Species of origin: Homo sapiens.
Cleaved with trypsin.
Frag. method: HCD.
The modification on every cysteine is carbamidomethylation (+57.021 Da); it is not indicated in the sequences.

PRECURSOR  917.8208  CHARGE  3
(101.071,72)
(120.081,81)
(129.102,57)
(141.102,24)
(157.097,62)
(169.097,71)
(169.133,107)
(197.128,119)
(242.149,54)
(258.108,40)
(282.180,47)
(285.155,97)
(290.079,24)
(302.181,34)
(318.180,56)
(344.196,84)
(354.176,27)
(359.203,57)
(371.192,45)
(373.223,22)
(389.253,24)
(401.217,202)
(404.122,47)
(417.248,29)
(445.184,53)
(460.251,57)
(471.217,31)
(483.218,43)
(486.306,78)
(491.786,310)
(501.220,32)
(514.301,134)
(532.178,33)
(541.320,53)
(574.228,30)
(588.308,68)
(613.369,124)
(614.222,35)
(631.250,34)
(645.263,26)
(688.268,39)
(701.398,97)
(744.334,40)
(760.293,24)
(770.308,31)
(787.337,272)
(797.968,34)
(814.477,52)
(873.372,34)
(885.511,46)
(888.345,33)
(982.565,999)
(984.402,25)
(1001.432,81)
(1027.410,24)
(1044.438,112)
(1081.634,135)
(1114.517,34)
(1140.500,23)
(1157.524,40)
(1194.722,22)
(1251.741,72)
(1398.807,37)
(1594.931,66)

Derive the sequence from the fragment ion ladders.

The precursor appears at m/z 917.8208 with charge 3+; its neutral mass is 2750.441 Da.

y ladder from the C-terminus, baseline water + proton = 19.018:
y 359.203: +340.185 = an open gap
y 460.251: +101.048 = T
y 588.308: +128.057 = Q
y 701.398: +113.090 = L/I
y 814.477: +113.079 = L/I
y 885.511: +71.034 = A
y 982.565: +97.054 = P
y 1081.634: +99.069 = V
y 1194.722: +113.088 = L/I
y 1251.741: +57.019 = G
y 1398.807: +147.066 = F
y 1594.931: +196.124 = a gap consistent with P + V
Gap between the last y ion and the whole peptide (MH+): 1156.52 = an open gap

Here is the b series, read from the N-terminus and starting from a proton (1.007):
b 157.097: +156.090 = a gap consistent with R, or G + V
b 285.155: +128.058 = Q
b 445.184: +160.029 = C(+57.02)
b 574.228: +129.044 = E
b 688.268: +114.040 = N
b 787.337: +99.069 = V
b 1044.438: +257.101 = a gap consistent with A + W, or C(+57.02) + P, or E + Q
b 1157.524: +113.086 = L/I

Combined: {156.090}QCENV{257.101}L{196.124}FGLVPALLQT{340.185}. These steps give only the mass of each gap. I and L are not distinguished.

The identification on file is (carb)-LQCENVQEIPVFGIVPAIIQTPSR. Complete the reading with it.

156.090 = (carb)-L (calculated 156.090)
257.101 = QE (calculated 257.101)
196.124 = PV (calculated 196.121)
340.185 = PSR (calculated 340.186)
Whole peptide: calculated 2750.443 Da, measured 2750.441.

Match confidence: 99%
Fragment matches:
101.07,immonium Q
120.08,immonium F
129.10,a1+
141.10,internal PA-CO
157.10,b1+
169.10,internal PA
169.13,internal PV-CO
197.13,internal PV
242.15,internal IQ
258.11,internal QE
282.18,internal PAI
285.16,b2+
290.08,internal CE
318.18,internal FGI
344.20,internal PVF
359.20,y3+
371.19,internal QEI
401.22,internal PVFG
404.12,internal CEN
417.25,internal VFGI
445.18,b3+
460.25,y4+
471.22,internal ENVQ
491.79,y9++
514.30,internal PVFGI
532.18,internal QCEN
541.32,y10++
574.23,b4+
588.31,y5+
613.37,internal PVFGIV
688.27,b5+
701.40,y6+
770.31,b6-NH3+
787.34,b6+
797.97,y15++
814.48,y7+
885.51,y8+
982.57,y9+
1027.41,b8-NH3+
1044.44,b8+
1081.63,y10+
1140.50,b9-NH3+
1157.52,b9+
1194.72,y11+
1251.74,y12+
1398.81,y13+
1594.93,y15+